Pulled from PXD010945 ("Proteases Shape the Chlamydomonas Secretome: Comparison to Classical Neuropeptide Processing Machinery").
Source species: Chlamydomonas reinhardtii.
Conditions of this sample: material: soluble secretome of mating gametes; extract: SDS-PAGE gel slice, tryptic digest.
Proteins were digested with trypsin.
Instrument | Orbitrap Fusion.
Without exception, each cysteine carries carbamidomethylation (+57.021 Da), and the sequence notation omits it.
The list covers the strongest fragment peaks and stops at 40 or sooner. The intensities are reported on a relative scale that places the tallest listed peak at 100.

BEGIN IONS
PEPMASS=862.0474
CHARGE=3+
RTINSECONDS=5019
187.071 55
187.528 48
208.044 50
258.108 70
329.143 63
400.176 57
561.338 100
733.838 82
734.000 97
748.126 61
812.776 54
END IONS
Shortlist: {"DAAAAAASGADDEDDESAFDKPGFIK": 0.60}
Neutral mass: 2583.120 Da
Annotation: 561.338 y5+ | 187.071 b2+ | 258.108 b3+ | 329.143 b4+ | 400.176 b5+